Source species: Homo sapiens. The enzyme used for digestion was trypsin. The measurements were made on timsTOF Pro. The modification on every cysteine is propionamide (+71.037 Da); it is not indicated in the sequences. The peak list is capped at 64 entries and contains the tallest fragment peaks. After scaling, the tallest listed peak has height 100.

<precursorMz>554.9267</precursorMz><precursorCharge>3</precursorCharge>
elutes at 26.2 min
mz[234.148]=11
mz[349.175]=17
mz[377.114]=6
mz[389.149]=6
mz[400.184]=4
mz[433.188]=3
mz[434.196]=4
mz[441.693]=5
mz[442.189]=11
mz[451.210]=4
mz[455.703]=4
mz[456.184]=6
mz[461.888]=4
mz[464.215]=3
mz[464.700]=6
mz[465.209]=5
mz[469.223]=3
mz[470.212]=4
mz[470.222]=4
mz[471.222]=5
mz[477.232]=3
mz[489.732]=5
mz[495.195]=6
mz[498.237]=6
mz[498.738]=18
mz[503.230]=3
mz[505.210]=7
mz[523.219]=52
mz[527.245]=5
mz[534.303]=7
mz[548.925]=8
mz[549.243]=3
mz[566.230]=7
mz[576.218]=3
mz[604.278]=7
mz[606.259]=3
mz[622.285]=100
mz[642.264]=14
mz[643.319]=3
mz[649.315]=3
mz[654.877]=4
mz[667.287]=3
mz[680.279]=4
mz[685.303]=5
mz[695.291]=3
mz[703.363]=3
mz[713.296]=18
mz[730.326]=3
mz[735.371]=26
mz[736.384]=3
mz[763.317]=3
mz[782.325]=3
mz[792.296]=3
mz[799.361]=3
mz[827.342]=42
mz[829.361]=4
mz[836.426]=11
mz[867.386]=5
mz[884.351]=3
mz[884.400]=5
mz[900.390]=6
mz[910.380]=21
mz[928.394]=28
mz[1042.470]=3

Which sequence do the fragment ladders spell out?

Precursor (3+) at m/z 554.9267: neutral mass 1661.758 Da.

y ladder (C-terminus first), start = water + proton (19.018):
y2 234.148: +215.130 = a gap that fits K + S (order open)
y3 349.175: +115.027 = possibly D
y4 523.219: +174.044 = C(+71.04)
y5 622.285: +99.066 = V
y6 735.371: +113.086 = L/I
y7 836.426: +101.055 = T
Remainder from the last y ion to MH+: 826.34 = an open gap

Here is the b series, read from the N-terminus and starting from a proton (1.007):
b? 470.212: +469.205 = an open gap
b? 527.245: +57.033 = G
b? 642.264: +115.019 = D
b? 713.296: +71.032 = A
b? 827.342: +114.046 = N
b? 928.394: +101.052 = T

Reading, N- to C-terminus: {469.205}GDANTLVC{115.027}{215.130} (unresolved stretches are given as masses). Leu and Ile weigh the same, so both are written L.

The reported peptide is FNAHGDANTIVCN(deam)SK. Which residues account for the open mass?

FNAH accounts for the 469.205 gap (calc. 469.207).
N(deam) accounts for the 115.027 gap (calc. 115.027).
SK accounts for the 215.130 gap (calc. 215.127).
The whole peptide comes to 1661.747 Da, against 1661.758 measured.

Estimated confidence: 0.98
Peak assignments: [(234.148, "y2"), (349.175, "y3"), (377.114, "internal CN(deam)S"), (389.149, "internal VCN(deam)"), (455.703, "b9-H2O++"), (456.184, "b9-NH3++"), (464.700, "b9++"), (470.212, "b4"), (505.210, "y4-H2O"), (523.219, "y4"), (527.245, "b5"), (548.925, "precursor-H2O+++"), (549.243, "precursor-NH3+++"), (604.278, "y5-H2O"), (622.285, "y5"), (642.264, "b6"), (685.303, "a7"), (695.291, "b7-H2O"), (713.296, "b7"), (735.371, "y6"), (827.342, "b8"), (836.426, "y7"), (910.380, "b9-H2O"), (928.394, "b9")]